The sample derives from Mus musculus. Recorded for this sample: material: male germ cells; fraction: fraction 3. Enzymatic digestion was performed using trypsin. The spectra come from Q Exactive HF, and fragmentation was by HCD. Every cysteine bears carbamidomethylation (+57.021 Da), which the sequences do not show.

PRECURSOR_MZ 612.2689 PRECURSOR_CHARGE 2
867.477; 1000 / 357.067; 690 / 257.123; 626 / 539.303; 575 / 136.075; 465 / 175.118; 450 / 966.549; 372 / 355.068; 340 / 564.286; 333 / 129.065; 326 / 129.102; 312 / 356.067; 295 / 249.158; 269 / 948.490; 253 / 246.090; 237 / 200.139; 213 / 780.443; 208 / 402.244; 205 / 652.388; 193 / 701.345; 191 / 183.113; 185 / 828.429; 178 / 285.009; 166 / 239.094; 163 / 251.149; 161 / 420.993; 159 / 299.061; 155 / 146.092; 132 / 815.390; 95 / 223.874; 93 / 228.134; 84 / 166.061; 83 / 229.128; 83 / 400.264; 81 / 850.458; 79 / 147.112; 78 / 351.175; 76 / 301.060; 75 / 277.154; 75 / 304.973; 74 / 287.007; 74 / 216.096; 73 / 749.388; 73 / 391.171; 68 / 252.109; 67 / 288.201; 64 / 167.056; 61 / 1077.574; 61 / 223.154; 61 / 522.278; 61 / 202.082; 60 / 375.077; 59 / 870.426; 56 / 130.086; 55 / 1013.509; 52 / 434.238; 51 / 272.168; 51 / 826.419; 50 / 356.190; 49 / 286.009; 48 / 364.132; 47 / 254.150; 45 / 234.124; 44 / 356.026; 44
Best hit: MNYNHGFQGR
Posterior probability: 98%
Not ruled out: nothing close
Modified residues: none
Elemental formula: C52H74N18O15S
Monoisotopic mass: 1222.5302 Da
Error: -5.7 ppm
Share of listed intensity explained: 16%
Protein: Tip-associated protein (Nxf2, Q4ZGD8)
Assigned peaks:
136.08	immonium Y
175.12	y1
564.29	y5
246.09	b2
701.35	y6
815.39	y7
351.18	y6++
Probably co-isolated: GAQVSQIHNIR (2+), giving b2 129.07, b3 257.12, y2 288.20, b4 356.19, y3 402.24, y4 539.30, y5 652.39, y6 780.44, y7 867.48, y8 966.55